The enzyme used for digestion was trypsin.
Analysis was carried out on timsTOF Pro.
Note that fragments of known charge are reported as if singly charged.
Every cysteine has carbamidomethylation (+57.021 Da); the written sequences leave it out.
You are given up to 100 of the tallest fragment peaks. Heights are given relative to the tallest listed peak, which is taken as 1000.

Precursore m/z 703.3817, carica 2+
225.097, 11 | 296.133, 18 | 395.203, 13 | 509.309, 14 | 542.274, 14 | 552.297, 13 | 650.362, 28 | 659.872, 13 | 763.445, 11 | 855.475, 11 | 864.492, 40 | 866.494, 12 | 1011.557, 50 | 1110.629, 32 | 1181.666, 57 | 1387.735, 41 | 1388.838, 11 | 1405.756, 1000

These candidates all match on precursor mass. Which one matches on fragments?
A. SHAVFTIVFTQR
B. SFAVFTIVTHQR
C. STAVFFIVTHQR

A
Matched b and y ion counts: 13 for A, 2 for B and 2 for C.

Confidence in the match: 99%
Fragment assignments:
- 650.36: y5
- 763.45: y6
- 864.49: y7
- 1011.56: y8
- 1110.63: y9
- 1181.67: y10
- 659.87: y11(2+)
- 225.10: b2
- 296.13: b3
- 395.20: b4
- 542.27: b5
- 855.48: b8
- 552.30: b10(2+)
- 1405.76: precursor